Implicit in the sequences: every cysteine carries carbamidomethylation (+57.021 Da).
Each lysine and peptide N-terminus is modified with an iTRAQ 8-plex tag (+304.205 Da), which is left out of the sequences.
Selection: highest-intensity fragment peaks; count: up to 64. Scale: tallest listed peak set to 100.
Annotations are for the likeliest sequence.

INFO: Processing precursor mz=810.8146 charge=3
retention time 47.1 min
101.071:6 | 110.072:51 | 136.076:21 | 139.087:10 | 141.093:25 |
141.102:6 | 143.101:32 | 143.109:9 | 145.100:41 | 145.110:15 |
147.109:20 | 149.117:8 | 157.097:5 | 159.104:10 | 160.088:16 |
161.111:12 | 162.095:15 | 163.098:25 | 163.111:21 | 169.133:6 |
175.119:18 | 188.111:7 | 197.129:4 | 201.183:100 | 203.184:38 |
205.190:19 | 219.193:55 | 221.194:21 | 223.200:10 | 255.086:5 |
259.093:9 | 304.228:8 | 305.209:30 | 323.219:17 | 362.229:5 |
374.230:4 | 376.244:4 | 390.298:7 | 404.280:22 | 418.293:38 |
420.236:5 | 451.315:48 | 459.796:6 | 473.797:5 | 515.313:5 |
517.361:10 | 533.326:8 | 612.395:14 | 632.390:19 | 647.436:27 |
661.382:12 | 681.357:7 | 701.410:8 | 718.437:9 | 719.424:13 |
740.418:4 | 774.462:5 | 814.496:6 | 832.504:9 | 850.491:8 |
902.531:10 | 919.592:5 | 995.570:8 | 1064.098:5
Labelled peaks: 451.315 [y1] | 647.436 [y3] | 612.395 [y6^2+] | 718.437 [y8^2+] | 418.293 [b1] | 517.361 [b2] | 632.390 [b3] | 719.424 [b4] | 832.504 [b5] | 995.570 [b6] | 701.410 [b4-H2O] | 814.496 [b5-H2O] | 390.298 [a1] | 136.076 [immonium Y] | 305.209 [cleaved tag]
Possible sequences:
1. LVN(deam)SLYPDGSKPVK | high
Mods: deamidation on N3; Chemical formula: C90[13C]21H184N25[15N]3O31; Explained intensity: 26%; Bond coverage: 9 of 13; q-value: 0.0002; Protein match: Transgelin (TAGLN, Q01995); Location: 65-78; Species: Homo sapiens; Residues whose order the peaks leave open: P7-D8, G9-K11, P12-V13

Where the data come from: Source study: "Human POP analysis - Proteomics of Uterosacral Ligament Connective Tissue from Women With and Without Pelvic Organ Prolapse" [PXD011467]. The sample analysed here came from Homo sapiens. Conditions of this sample: material: uterosacral ligament connective tissue. The proteins had been digested by trypsin. Instrument for these spectra: Q Exactive.